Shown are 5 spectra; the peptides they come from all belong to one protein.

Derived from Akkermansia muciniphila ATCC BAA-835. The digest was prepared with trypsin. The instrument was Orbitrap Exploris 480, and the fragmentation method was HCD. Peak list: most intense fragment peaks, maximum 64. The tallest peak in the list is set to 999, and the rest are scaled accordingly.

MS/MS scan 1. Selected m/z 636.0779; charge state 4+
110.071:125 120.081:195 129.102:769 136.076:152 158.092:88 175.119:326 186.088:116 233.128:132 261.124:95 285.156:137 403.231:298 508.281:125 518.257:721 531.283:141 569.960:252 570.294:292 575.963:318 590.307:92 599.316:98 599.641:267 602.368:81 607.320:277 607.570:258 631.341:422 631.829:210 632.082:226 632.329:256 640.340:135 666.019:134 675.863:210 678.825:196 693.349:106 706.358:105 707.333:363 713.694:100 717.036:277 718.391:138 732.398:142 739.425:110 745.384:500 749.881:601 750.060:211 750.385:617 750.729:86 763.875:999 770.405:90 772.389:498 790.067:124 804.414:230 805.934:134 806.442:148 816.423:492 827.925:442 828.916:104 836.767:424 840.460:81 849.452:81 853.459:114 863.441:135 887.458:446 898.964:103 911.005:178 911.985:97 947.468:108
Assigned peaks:
immonium F 120.081
immonium Y 136.076
y1-17 158.092
y1 175.119
int AN 186.088
y3 403.231
y9^2+ 508.281
y4 518.257
b15^3+ 575.963
b16^3+ 599.641
y21^4+ 607.320
y21^4+ 13C 607.570
y5 631.341
b11^2+ 678.825
b6 706.358
b12^2+ 707.333
b19^3+ 713.694
y6 745.384
b13^2+ 763.875
y7 816.423
b14^2+ 827.925
b15^2+ 863.441
y8 887.458
b16^2+ 898.964
b17-17^2+ 947.468
Hits:
1. DRGLTYSRFMEGLKAANIDLDR (very strong, 99%)

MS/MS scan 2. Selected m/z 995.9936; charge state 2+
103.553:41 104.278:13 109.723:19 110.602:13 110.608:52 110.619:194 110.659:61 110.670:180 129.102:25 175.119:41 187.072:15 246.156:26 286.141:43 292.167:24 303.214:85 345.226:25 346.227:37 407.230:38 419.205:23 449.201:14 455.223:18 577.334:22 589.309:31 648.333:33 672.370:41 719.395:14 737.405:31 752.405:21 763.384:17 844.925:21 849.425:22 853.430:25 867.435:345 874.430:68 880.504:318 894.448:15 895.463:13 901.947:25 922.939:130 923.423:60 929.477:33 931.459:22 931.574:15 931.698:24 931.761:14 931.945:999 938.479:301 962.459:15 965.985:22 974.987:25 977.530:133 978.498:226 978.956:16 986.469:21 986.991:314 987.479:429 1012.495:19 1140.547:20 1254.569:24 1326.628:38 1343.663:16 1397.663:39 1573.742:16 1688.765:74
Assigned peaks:
y1-18 129.102
b2 187.072
b3 286.141
y2 303.214
b4 449.201
b6 648.333
y5-18 719.395
y5 737.405
y11-17^2+ 763.384
y12-17^2+ 844.925
y6-17 849.425
y12^2+ 853.430
y13-17^2+ 894.448
b14^2+ 922.939
y14-18^2+ 929.477
y14^2+ 938.479
b8 962.459
precursor-18^2+ 986.991
precursor-17^2+ 987.479
y7-17 1012.495
y8-17 1140.547
b10 1254.569
y9-17 1326.628
y9 1343.663
y10-17 1397.663
b12 1573.742
b13 1688.765
Hits:
1. DAVYKAWQYEYRDRK (very strong, 99%)

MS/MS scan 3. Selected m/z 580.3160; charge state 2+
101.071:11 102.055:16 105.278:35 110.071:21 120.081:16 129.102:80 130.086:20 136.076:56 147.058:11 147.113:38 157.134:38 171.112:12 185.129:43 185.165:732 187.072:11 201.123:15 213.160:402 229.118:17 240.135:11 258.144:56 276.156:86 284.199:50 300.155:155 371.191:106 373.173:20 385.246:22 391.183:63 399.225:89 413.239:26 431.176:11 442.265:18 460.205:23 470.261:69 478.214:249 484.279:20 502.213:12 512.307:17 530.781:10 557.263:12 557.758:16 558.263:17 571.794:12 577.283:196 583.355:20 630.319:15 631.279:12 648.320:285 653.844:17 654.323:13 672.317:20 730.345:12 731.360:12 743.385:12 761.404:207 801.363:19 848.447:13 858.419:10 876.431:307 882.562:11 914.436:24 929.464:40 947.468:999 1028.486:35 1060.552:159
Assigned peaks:
immonium E 102.055
y1-18 129.102
y1-17 130.086
y1 147.113
int LA-28 157.134
int AV 171.112
int LA 185.129
a2 185.165
int AD 187.072
int DL-28 201.123
b2 213.160
int DL 229.118
y2-18 258.144
y2 276.156
b3 284.199
int LAD 300.155
int ADLA 371.191
y3-18 373.173
y3 391.183
b4 399.225
int LADL 413.239
int VSDE 431.176
y4-18 460.205
y4 478.214
b5 512.307
y10^2+ 530.781
y5 577.283
y6 648.320
y7 761.404
y8-18 858.419
y8 876.431
y9-18 929.464
y9 947.468
y10 1060.552
Hits:
1. VLADLAVSDEK (very strong, 99%)

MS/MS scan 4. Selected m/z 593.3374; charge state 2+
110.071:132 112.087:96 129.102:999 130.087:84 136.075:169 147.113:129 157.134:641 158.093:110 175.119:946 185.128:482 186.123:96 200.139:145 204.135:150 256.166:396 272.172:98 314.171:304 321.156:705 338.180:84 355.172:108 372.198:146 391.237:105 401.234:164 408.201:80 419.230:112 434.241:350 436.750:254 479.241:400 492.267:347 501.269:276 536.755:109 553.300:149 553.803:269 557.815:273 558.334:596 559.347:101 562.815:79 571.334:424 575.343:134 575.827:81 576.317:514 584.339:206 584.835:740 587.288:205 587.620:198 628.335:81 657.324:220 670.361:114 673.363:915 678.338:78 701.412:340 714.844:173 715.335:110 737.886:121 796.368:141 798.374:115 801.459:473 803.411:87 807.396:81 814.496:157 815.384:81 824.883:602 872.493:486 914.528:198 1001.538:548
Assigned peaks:
immonium R-17 112.087
a2 157.134
b2 185.128
int AAL 256.166
b3 314.171
y8^2+ 401.234
y9^2+ 436.750
y10-18^2+ 492.267
y10^2+ 501.269
y11^2+ 557.815
y6 558.334
b6 628.335
y7 673.363
y8 801.459
y9 872.493
y10 1001.538
Hits:
1. AIEAKDGAALRA (strong, 90%)

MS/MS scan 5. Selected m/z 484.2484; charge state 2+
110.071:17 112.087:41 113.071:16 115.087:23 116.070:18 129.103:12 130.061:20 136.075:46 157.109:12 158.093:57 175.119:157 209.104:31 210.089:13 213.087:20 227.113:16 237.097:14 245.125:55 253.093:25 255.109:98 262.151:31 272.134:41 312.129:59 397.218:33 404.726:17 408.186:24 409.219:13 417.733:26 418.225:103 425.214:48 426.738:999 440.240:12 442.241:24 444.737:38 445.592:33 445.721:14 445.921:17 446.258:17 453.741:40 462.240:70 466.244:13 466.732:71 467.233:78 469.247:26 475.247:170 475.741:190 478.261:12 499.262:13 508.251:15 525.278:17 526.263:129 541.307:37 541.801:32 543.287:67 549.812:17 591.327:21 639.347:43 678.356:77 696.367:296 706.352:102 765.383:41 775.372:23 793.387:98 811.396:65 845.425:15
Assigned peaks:
immonium R-17 112.087
immonium Y 136.075
y1-18 157.109
y1-17 158.093
y1 175.119
y2-17 245.125
b2-17 255.109
y2 262.151
b2 272.134
b3-17 312.129
y3-17 408.186
y7-18^2+ 417.733
y7-17^2+ 418.225
y3 425.214
y7^2+ 426.738
b4 442.241
precursor-18^2+ 475.247
precursor-17^2+ 475.741
y4-18 508.251
b5-18 525.278
y4 526.263
b5 543.287
y5 639.347
y6-18 678.356
y6 696.367
b6 706.352
b7-18 775.372
b7 793.387
Hits:
1. DRGLTYSR (strong, 90%)

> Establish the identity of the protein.
Large ribosomal subunit protein bL20 (rplT, B2ULJ1).

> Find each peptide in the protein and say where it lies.
DAVYKAWQYEYRDRK (37-51), DRGLTYSR (71-78), DRGLTYSRFMEGLKAANIDLDR (71-92), VLADLAVSDEK (94-104), AIEAKDGAALRA (116-127).

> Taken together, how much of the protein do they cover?
Coverage by residue: 60 of 127 (47%).